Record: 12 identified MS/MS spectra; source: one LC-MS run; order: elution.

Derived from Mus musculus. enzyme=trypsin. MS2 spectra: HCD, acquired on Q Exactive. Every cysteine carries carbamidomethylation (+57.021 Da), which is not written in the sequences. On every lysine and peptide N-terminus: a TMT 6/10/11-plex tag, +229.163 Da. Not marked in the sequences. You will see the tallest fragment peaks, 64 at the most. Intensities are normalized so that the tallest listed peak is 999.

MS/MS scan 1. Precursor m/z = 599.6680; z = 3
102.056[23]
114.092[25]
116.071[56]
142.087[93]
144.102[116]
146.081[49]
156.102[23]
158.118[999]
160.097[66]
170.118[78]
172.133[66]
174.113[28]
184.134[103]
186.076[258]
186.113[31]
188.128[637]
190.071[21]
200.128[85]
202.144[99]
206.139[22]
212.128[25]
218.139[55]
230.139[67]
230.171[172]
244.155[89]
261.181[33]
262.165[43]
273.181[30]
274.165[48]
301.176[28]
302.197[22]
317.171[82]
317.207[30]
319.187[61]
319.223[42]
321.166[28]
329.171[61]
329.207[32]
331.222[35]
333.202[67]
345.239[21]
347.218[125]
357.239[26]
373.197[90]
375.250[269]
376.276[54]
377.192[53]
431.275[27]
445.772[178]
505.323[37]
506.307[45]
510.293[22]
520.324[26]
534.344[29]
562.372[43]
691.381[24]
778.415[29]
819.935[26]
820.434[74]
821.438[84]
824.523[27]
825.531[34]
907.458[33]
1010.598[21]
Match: TKSDESGEEK (90%)
Calculated monoisotopic mass: 1795.9772 Da
Mass error: +2.8 ppm
Assigned peaks:
b4++: 445.772
whole tag: 230.171
y2-H2O++: 244.155
y1: 376.276
y2: 505.323
b1: 331.222
y6: 907.458
y5: 778.415
y4: 691.381
imm(E): 102.056
b5++: 510.293

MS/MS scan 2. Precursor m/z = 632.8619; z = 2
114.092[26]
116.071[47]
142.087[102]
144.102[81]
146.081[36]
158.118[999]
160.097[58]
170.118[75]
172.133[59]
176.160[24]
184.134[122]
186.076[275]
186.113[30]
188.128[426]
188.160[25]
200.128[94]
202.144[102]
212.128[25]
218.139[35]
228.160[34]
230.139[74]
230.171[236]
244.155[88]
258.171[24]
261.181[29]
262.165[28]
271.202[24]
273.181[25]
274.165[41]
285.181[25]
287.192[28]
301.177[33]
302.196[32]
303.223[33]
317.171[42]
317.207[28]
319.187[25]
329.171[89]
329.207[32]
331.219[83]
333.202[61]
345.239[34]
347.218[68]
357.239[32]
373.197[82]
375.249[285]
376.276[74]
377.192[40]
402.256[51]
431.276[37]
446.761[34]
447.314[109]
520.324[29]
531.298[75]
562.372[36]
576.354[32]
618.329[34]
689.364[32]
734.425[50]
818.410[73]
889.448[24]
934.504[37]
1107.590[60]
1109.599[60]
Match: TAESAEAK (90%)
Calculated monoisotopic mass: 1263.7076 Da
Mass error: +1.3 ppm
Assigned peaks:
whole tag: 230.171
y2: 447.314
b1: 331.219
b3: 531.298
y1: 376.276
b6: 818.410
b2: 402.256
y5: 734.425
y7: 934.504
b4: 618.329
a1: 303.223
b5: 689.364
y3: 576.354
b7: 889.448

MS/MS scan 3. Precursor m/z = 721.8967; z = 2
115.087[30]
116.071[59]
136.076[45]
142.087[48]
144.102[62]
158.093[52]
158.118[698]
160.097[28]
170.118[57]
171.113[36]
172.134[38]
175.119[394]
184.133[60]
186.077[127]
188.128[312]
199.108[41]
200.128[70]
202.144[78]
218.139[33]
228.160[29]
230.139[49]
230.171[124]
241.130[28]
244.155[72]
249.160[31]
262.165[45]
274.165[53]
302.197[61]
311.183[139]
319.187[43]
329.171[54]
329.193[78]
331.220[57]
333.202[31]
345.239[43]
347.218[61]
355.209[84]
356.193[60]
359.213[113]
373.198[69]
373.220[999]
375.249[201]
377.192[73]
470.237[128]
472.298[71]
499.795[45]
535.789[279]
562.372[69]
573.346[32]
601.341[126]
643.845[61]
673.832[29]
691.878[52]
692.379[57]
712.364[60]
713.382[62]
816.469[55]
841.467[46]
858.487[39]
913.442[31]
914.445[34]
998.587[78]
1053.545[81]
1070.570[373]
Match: ELETRPDPTR (98%)
Calculated monoisotopic mass: 1441.7728 Da
Mass error: +4.2 ppm
Assigned peaks:
y3: 373.220
y1: 175.119
b7: 1070.570
b7++: 535.789
y4-H2O: 470.237
b3: 601.341
whole tag: 230.171
b1: 359.213
y3-H2O: 355.209
b7-NH3: 1053.545
b2: 472.298
prec-NH3++: 713.382
y3-NH3: 356.193
a1: 331.220
y1-NH3: 158.093
b5-NH3: 841.467
PT internal: 199.108
b5: 858.487
PT-CO internal: 171.113
a3: 573.346

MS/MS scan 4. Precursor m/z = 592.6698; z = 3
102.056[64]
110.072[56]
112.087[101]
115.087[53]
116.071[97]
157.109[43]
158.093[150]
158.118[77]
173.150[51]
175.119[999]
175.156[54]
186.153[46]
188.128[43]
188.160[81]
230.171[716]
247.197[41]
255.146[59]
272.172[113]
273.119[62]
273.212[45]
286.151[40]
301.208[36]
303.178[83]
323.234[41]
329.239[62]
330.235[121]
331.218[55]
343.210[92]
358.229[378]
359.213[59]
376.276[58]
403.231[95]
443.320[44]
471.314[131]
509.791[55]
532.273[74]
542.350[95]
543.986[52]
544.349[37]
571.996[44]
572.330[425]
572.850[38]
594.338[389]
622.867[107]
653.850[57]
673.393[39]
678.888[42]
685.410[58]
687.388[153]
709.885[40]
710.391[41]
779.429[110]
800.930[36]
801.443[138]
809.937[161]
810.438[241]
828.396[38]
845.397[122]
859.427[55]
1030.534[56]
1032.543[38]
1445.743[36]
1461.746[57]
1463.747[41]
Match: QIASEKEEIDR (99%)
Calculated monoisotopic mass: 1774.9831 Da
Mass error: +2.5 ppm
Assigned peaks:
y1: 175.119
whole tag: 230.171
b1: 358.229
b8++: 687.388
y1-NH3: 158.093
b10++: 801.443
b2: 471.314
a1: 330.235
b7++: 622.867
imm(R-NH3): 112.087
b3: 542.350
y3: 403.231
y4: 532.273
imm(E): 102.056
y2-NH3: 273.119
y6++: 509.791
a2: 443.320
y1-H2O: 157.109
y10++ M+1: 710.391
y10++: 709.885

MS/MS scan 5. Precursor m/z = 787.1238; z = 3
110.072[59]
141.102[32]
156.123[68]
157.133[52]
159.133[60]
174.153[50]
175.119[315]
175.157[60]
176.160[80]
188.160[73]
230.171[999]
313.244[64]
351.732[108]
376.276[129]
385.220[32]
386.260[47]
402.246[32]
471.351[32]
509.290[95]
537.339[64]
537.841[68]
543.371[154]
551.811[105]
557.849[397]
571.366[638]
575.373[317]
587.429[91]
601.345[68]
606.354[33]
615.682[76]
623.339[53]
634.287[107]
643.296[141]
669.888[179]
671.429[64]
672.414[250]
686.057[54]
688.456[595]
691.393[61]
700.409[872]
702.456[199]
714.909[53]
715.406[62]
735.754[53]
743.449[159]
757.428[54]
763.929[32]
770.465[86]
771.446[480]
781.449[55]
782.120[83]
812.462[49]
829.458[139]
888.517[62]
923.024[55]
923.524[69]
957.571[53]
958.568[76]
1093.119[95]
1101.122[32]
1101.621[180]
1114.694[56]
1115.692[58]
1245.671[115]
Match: KDGEEIDKNQINIR (99%)
Calculated monoisotopic mass: 2358.3476 Da
Mass error: +0.9 ppm
Assigned peaks:
whole tag: 230.171
y7++: 557.849
y1: 175.119
b2: 702.456
y12++: 829.458
b7: 1245.671
b2++: 351.732
b5++: 509.290
b13++: 1093.119
b1: 587.429
b10++ M+1: 923.524
b4: 888.517
y7 M+1: 1115.692
y7: 1114.694
prec-NH3+++: 781.449
b10++: 923.024
y6: 757.428
b7++: 623.339
y8-H2O++: 606.354
y3-NH3: 385.220
y3: 402.246

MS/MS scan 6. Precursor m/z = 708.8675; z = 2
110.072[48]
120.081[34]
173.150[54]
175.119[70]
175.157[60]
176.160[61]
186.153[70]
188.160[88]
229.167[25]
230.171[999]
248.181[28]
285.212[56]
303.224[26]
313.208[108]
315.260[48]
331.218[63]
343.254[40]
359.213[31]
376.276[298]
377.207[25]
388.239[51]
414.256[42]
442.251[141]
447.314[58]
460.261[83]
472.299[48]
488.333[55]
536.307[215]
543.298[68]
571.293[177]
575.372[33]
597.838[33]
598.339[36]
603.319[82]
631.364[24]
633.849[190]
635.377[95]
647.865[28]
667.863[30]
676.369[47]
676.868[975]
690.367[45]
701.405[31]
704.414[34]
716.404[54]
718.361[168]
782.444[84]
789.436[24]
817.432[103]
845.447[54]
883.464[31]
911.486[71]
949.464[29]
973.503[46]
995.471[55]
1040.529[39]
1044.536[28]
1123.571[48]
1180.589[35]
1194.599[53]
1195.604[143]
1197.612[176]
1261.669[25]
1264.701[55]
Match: M[Oxidation]EEFVCK (90%)
Calculated monoisotopic mass: 1415.7195 Da
Mass error: +0.7 ppm
Assigned peaks:
whole tag: 230.171
prec-CH4SO++: 676.868
y1: 376.276
y2: 536.307
b3-CH4SO: 571.293
b4-CH4SO: 718.361
b2-CH4SO: 442.251
b5-CH4SO: 817.432
y3: 635.377
y4: 782.444
y5: 911.486
y6: 1040.529
imm(F): 120.081
b1: 377.207

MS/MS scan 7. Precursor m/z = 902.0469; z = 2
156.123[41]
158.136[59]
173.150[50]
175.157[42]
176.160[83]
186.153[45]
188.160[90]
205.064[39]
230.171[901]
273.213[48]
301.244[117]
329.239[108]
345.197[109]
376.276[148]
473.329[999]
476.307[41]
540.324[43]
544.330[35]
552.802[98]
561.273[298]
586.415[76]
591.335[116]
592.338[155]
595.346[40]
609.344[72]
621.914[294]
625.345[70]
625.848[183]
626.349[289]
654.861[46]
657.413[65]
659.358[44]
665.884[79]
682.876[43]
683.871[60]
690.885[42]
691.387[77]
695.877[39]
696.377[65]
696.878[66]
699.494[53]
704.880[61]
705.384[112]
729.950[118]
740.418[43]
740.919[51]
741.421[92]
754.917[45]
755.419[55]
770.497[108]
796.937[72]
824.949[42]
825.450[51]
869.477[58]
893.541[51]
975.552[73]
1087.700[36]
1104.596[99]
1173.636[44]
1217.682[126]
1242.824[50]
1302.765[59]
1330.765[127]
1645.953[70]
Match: DTDGKELLPK (99%)
Calculated monoisotopic mass: 1802.0758 Da
Mass error: +1.9 ppm
Assigned peaks:
y2: 473.329
whole tag: 230.171
b3: 561.273
y7++: 621.914
y1: 376.276
b8: 1330.765
b7: 1217.682
y9++: 729.950
b1: 345.197
b6: 1104.596
b6++: 552.802
b8++: 665.884
y3: 586.415
b5: 975.552
b7++: 609.344
GKEL internal: 657.413
a8: 1302.765
y4: 699.494
prec-NH3++: 893.541
y7: 1242.824
DGKE internal: 659.358
GKE internal: 544.330

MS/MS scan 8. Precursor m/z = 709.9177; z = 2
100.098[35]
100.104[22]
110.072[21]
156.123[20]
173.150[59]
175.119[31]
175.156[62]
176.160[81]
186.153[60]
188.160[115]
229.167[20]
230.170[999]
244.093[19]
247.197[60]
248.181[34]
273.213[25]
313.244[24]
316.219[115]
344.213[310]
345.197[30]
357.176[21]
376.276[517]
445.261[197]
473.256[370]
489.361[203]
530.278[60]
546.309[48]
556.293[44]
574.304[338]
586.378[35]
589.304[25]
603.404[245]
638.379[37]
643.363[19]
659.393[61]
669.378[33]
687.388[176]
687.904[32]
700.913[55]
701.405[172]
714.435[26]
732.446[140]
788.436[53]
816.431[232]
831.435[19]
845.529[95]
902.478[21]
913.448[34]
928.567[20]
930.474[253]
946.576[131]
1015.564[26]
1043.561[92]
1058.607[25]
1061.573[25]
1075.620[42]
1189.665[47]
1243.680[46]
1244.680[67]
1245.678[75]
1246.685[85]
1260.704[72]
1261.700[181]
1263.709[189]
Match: NETLENLK (99%)
Calculated monoisotopic mass: 1417.8182 Da
Mass error: +1.8 ppm
Assigned peaks:
whole tag: 230.170
y1: 376.276
b2: 473.256
b3: 574.304
b1: 344.213
b6: 930.474
y3: 603.404
b5: 816.431
y2: 489.361
a2: 445.261
b4: 687.388
prec-NH3++: 701.405
y4: 732.446
y6: 946.576
a1: 316.219
y5: 845.529
b7: 1043.561
a4: 659.393
prec-H2O++: 700.913
a5: 788.436
a3: 546.309
b3-H2O: 556.293
y7: 1075.620
y3-NH3: 586.378
b6-NH3: 913.448
b4-H2O: 669.378
a7: 1015.564
y4-H2O: 714.435
LEN internal: 357.176
a6: 902.478
y6-H2O: 928.567
EN internal: 244.093

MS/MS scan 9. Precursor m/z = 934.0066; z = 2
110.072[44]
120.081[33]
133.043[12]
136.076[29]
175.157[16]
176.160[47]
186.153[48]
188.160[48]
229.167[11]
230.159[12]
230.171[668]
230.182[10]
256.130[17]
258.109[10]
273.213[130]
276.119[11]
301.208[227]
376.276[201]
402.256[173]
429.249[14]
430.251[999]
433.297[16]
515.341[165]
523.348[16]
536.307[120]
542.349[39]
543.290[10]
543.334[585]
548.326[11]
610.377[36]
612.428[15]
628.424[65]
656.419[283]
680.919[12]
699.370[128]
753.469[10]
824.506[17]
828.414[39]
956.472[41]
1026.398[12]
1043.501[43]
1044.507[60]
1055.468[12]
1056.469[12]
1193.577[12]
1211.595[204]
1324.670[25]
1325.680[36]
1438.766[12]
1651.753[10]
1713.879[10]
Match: AEILPASGAEYCK (99%)
Calculated monoisotopic mass: 1865.9963 Da
Mass error: +1.3 ppm
Assigned peaks:
b2: 430.251
whole tag: 230.171
b3: 543.334
b4: 656.419
b1: 301.208
y9: 1211.595
y1: 376.276
a2: 402.256
a3: 515.341
a1: 273.213
y3: 699.370
y2: 536.307
a4: 628.424
y7: 1043.501
y6: 956.472
y4: 828.414
y10 M+1: 1325.680
imm(Y): 136.076
y10: 1324.670
PAS internal: 256.130
b6: 824.506
imm(C(cam)): 133.043
y9-H2O: 1193.577
b5: 753.469
GAE internal: 258.109

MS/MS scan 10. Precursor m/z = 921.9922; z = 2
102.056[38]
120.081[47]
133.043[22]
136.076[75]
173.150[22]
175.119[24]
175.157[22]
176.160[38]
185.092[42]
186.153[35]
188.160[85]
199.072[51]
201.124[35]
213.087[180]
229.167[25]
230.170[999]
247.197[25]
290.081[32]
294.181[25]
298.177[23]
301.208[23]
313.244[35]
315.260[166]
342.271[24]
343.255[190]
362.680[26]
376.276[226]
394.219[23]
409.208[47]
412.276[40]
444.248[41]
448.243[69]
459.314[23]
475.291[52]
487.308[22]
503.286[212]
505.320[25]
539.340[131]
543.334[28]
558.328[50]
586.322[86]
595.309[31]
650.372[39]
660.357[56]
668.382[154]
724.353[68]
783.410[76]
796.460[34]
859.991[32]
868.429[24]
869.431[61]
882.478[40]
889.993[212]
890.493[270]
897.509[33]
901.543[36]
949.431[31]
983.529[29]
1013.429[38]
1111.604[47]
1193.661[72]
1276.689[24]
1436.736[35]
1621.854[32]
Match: ICM[Oxidation]PLTVDEYK (99%)
Calculated monoisotopic mass: 1841.9673 Da
Mass error: +1.4 ppm
Assigned peaks:
whole tag: 230.170
prec-CH4SO++ M+1: 890.493
y1: 376.276
b2: 503.286
prec-CH4SO++: 889.993
b1: 343.255
a1: 315.260
y3: 668.382
y2: 539.340
b3-CH4SO: 586.322
y4: 783.410
imm(Y): 136.076
y8: 1193.661
a2: 475.291
b8-CH4SO: 1111.604
y5: 882.478
y3-H2O: 650.372
imm(E): 102.056
y10-CH4SO: 1436.736
b5-CH4SO: 796.460
b6-CH4SO: 897.509
y6: 983.529
imm(C(cam)): 133.043

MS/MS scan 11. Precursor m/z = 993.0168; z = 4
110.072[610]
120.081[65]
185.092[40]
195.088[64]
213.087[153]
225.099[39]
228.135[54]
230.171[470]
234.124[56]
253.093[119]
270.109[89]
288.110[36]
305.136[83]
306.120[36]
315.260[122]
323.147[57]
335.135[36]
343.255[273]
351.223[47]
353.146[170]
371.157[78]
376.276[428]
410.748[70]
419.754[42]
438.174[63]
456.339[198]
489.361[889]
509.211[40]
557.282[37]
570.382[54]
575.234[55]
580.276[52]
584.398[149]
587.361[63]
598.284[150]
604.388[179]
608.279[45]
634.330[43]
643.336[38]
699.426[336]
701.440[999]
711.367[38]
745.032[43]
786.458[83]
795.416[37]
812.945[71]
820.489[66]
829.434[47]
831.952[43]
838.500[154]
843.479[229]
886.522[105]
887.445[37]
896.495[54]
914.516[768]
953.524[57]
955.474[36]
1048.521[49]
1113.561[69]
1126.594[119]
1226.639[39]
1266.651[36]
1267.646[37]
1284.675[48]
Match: LLQDSGAPDGTLNIIHGQHDAVNFICDHPDIK (99%)
Calculated monoisotopic mass: 3968.0256 Da
Mass error: +3.1 ppm
Assigned peaks:
y4: 701.440
y2: 489.361
b7: 914.516
imm(H): 110.072
whole tag: 230.171
y1: 376.276
b4: 699.426
b1: 343.255
b6: 843.479
b2: 456.339
y3: 604.388
y5: 838.500
PD internal: 213.087
PDGTLN internal: 598.284
b3: 584.398
a1: 315.260
HD internal: 253.093
b9: 1126.594
a7: 886.522
PDG internal: 270.109
b5: 786.458
PDGT internal: 371.157
y5-H2O++: 410.748
y7: 1113.561
y5-H2O: 820.489
imm(F): 120.081
HG internal: 195.088
GQHD internal: 438.174
y3-NH3: 587.361
HGQ internal: 323.147
y6: 953.524
LN internal: 228.135
b11: 1284.675
y4++: 351.223
y12++: 829.434
y5++: 419.754
PD-CO internal: 185.092
HD-CO internal: 225.099
y8: 1226.639
y7++: 557.282
b11-NH3: 1267.646
y14++: 955.474
b11-H2O: 1266.651

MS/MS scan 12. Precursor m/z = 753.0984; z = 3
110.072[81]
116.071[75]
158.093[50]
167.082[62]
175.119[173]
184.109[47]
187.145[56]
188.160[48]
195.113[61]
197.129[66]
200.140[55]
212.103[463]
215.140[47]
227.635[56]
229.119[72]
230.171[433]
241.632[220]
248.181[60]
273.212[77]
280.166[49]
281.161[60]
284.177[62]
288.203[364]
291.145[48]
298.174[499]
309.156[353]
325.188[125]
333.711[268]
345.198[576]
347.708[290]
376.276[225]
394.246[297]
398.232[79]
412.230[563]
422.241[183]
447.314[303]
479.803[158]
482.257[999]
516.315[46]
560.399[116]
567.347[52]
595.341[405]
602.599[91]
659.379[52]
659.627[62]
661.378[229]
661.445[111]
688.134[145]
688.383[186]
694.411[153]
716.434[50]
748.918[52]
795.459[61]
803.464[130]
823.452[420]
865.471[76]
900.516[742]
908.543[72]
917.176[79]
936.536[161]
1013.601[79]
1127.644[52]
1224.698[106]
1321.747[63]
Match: DHLVEIPPNLPSSLVELR (99%)
Calculated monoisotopic mass: 2256.2681 Da
Mass error: +2.3 ppm
Assigned peaks:
b2: 482.257
y8: 900.516
b1: 345.198
b5++: 412.230
b3++: 298.174
PN internal: 212.103
whole tag: 230.171
b5: 823.452
b3: 595.341
y2: 288.203
PPN internal: 309.156
b4++: 347.708
y12++: 661.378
b2++: 241.632
IPPN internal: 422.241
y1: 175.119
b6: 936.536
b4: 694.411
y7: 803.464
PNL internal: 325.188
y11: 1224.698
imm(H): 110.072
y9: 1013.601
VE internal: 229.119
a6: 908.543
y12: 1321.747
PP internal: 195.113
a5: 795.459
a3: 567.347
y10: 1127.644
y1-NH3: 158.093
y6: 716.434
PN-CO internal: 184.109
y4: 516.315